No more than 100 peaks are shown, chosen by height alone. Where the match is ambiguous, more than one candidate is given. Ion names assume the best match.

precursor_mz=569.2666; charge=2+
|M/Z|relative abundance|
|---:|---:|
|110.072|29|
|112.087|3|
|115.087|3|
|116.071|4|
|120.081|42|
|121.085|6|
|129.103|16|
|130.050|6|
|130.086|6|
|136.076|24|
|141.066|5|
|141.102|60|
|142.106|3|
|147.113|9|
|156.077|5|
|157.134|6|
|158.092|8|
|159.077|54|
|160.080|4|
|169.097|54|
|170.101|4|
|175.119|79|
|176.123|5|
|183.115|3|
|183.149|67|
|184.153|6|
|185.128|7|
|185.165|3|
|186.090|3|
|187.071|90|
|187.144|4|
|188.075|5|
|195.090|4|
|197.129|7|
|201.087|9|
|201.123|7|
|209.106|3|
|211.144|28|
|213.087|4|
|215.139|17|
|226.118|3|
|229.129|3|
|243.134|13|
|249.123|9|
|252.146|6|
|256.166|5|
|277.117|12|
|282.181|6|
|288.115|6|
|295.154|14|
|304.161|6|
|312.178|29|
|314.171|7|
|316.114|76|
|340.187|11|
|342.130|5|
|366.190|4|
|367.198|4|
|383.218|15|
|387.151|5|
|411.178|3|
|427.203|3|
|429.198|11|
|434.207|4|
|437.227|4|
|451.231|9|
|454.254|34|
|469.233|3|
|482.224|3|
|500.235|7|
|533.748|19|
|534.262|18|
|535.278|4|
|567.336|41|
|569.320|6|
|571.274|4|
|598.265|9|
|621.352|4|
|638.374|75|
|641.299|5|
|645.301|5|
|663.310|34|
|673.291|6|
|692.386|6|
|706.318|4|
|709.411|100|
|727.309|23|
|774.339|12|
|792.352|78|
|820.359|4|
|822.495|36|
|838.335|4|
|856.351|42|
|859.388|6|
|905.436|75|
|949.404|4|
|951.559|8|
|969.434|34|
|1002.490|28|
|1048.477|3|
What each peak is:
immonium R-NH3	112.087
immonium F	120.081
immonium F 13C	121.085
a(2)	141.102
a(2) 13C	142.106
y(1)-NH3	158.092
b(2)	169.097
b(2) 13C	170.101
y(1)	175.119
y(1) 13C	176.123
b(3)	282.181
y(2)	304.161
internal PLE	340.187
y(3)-NH3	434.207
y(3)	451.231
internal PLEE	469.233
y(8)++	533.748
y(4)	598.265
y(5)-CH4SO	663.310
y(5)	727.309
y(6)-CH4SO	792.352
y(6)-H2O	838.335
y(6)	856.351
y(7)-CH4SO	905.436
y(7)	969.434
y(8)-CH4SO	1002.490
y(8)-H2O	1048.477
Best hit: APLEEM[+15.9949]FER (secure)
Chemical formula: C49H76N12O17S; Calculated monoisotopic mass: 1136.5172 Da; Observed mass: 1136.519 Da; Order not fixed by the main ion series: none

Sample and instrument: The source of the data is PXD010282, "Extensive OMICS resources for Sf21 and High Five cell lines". The study covers Spodoptera frugiperda and Trichoplusia ni. Conditions of this sample: strain: Sf21; material: cells; extract: tryptic peptides, high pH reversed-phase prefractionated; method: MaxQuant Andromeda peak list, HCD FTMS. Protease for the digest: trypsin. Fragment m/z values are singly charged equivalents where a charge could be assigned, and as recorded otherwise.